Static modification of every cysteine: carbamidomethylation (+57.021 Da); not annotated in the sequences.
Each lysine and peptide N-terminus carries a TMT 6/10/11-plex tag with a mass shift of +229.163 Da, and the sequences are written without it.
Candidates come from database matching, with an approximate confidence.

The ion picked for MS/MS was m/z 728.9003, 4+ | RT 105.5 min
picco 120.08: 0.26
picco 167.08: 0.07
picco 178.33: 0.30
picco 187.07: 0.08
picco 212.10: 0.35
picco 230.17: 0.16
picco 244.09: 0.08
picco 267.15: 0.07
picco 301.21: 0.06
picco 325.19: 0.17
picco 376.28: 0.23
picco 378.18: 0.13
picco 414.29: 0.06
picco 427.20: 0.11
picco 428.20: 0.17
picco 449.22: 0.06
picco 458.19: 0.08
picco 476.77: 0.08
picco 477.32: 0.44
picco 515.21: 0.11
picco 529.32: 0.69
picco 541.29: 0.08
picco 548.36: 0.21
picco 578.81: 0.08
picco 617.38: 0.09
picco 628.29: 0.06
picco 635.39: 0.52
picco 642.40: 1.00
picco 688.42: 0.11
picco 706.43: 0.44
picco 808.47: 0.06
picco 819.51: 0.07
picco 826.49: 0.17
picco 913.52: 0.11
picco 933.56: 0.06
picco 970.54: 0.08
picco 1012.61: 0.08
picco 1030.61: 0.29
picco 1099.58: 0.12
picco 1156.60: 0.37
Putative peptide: ALDLPSSGEGLAFFTFPNIASATK
Est. probability: 99%
Modifications: only the fixed ones; Elemental formula: C129[13C]8H212N28[15N]2O39; Calculated mass: 2911.5737 Da; Precursor mass error: -0.6 ppm; Intensity explained: 84%; Bond coverage: 17 of 23; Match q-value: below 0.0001; Source protein: Heme oxygenase 1 (HMOX1, P09601); Order taken from the database: P5-S6, L11-F16
Peak labels: imm. F = 120.08, int. GE = 187.07, int. PN = 212.10, cleaved tag = 230.17, int. GEG = 244.09, b(1) = 301.21, int. PNI = 325.19, y(1) = 376.28, b(2) = 414.29, int. PSSGE = 458.19, y(2) = 477.32, int. PSSGEG = 515.21, b(3) = 529.32, y(3) = 548.36, y(4)-H2O = 617.38, y(4) = 635.39, b(4) = 642.40, y(5)-H2O = 688.42, y(5) = 706.43, b(6)-H2O = 808.47, y(6) = 819.51, b(6) = 826.49, b(7) = 913.52, y(7) = 933.56, b(8) = 970.54, y(8)-H2O = 1012.61, y(8) = 1030.61, b(9) = 1099.58, b(10) = 1156.60

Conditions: The sample derives from Homo sapiens. The study tests whether reduced nicotinamide mononucleotide (NMNH) raises NAD+ and NADH more strongly than NMN and how it affects glycolysis, the TCA cycle and cell growth. Proteomics of human cultured cells treated with NMNH or control used TMT sixplex labelling, so each run holds a mix of conditions, apparently split into HPLC fractions. Sample details: material: cultured cells. enzyme=trypsin. The measurements used Orbitrap Fusion Lumos as the mass spectrometer and HCD for fragmentation.